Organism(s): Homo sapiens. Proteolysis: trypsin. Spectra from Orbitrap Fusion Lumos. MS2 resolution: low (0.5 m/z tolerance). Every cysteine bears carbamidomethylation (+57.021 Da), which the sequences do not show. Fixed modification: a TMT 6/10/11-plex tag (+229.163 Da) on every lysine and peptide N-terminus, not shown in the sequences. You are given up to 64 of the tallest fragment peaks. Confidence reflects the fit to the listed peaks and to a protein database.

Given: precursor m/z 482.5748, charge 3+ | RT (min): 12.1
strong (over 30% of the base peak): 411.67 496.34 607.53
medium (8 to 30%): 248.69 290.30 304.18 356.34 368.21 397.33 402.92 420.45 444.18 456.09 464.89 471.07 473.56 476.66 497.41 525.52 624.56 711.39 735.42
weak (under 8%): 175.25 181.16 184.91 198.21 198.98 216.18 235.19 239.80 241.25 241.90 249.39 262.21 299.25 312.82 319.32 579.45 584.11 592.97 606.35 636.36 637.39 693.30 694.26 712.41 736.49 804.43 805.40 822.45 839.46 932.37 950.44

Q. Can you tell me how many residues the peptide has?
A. It has 10 residues.

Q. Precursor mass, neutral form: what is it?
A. It comes to 1444.703 Da, via (m/z − 1.00728) × 3.

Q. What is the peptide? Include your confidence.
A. S[+79.9663]PLQSQPHSR, very strong

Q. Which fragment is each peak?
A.
y4: 496.34
b3: 607.53
b5²⁺: 411.67
y6: 711.39
b4: 735.42
b5-H2O²⁺: 402.92
b4²⁺: 368.21
y9²⁺: 525.52
b1: 397.33
y4²⁺: 248.69
y4 M+1: 497.41
y6²⁺: 356.34
y7²⁺: 420.45
y2: 262.21
y5²⁺: 312.82
y6 M+1: 712.41
b4 M+1: 736.49
b5-H2O: 804.43
a3: 579.45
b8²⁺: 592.97
b6: 950.44
b4-H3PO4: 637.39
y7: 839.46
b5: 822.45
b9²⁺: 636.36

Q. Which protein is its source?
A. Ena/VASP-like protein (EVL, Q9UI08), residues 354 to 363.

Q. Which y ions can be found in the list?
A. y2, y4, y5, y6, y7 and y9.

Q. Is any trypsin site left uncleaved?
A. No missed sites.

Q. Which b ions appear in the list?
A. b1, b3, b4, b5, b6, b8 and b9.